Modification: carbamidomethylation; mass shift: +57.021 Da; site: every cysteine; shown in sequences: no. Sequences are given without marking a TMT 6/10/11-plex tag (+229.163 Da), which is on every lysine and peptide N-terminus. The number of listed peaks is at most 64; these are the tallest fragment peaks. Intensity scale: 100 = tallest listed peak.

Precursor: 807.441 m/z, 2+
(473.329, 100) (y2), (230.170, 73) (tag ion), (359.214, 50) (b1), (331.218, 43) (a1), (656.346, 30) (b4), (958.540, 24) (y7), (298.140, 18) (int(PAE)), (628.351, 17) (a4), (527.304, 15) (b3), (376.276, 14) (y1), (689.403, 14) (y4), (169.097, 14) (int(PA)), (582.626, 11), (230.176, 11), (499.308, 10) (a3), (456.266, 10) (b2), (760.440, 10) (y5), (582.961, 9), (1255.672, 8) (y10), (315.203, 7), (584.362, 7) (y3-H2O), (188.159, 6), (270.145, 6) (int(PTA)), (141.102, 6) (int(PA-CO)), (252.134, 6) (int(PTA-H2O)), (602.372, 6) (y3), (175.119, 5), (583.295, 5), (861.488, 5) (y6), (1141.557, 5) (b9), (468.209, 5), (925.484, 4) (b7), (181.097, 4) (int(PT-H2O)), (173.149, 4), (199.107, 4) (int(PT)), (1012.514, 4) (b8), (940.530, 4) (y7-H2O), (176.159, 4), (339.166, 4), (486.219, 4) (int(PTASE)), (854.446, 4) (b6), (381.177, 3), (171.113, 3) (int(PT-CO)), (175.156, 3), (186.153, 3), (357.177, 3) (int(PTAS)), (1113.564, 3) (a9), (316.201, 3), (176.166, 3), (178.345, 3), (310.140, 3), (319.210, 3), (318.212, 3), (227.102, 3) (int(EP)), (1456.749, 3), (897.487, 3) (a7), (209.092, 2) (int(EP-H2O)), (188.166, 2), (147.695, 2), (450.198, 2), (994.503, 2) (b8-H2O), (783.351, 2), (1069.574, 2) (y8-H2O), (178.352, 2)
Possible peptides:
  EPAEPTASEPK	99%
Modifications: only the fixed ones | Monoisotopic mass: 1612.8714 Da | Explained intensity: 83% | From protein: PDZ and LIM domain protein 4 (Pdlim4, P70271) | Position in protein: 196-206 | Order not fixed by the main ion series: none

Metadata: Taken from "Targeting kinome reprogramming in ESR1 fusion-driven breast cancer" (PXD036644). The study covers Homo sapiens and Mus musculus. Protease: trypsin. Tandem mass spectra were obtained on LTQ Orbitrap by means of HCD fragmentation.